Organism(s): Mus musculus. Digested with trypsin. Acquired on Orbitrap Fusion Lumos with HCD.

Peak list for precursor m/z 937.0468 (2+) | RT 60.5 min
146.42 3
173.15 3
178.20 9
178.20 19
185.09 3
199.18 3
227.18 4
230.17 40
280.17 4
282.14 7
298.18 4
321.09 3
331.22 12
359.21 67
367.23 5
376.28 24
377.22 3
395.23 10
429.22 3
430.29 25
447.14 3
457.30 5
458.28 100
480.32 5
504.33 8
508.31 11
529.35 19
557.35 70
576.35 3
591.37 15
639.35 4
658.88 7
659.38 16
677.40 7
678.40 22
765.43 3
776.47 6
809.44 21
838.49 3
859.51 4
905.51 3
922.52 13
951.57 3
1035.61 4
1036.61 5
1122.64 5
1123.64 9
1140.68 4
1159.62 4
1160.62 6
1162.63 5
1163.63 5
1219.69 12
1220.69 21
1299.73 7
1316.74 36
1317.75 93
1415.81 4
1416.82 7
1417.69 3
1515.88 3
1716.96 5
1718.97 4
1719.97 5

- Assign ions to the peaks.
  376.28 y1 +K[TMT6plex], 504.33 y2 +Q, 591.37 y3 +S, 678.40 y4 +S, 809.44 y5 +M, 922.52 y6 +I, 1035.61 y7 +I, 1122.64 y8 +S, 1219.69 y9 +P, 1316.74 y10 +P, 658.88 y10²⁺, 1415.81 y11 +V, 359.21 b1 +[TMT6plex]-E, 458.28 b2 +V, 557.35 b3 +V, 838.49 b6 +PPS, 951.57 b7 +I, 331.22 a1, 430.29 a2, 529.35 a3, 185.09 internal PS, 199.18 internal II-CO, 227.18 internal II, 280.17 internal PSI-H2O, 282.14 internal PPS, 298.18 internal PSI, 395.23 internal PPSI, 508.31 internal PPSII, 639.35 internal PPSIIM, 230.17 intact tag, 1036.61 y7 13C

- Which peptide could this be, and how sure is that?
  {"[TMT6plex]-EVVPPSIIMSSQK[TMT6plex]": "99%"}

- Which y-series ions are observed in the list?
  y1, y2, y3, y4, y5, y6, y7, y8, y9, y10 and y11.

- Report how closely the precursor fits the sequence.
  theoretical_mz=937.0471; error=-0.3 ppm.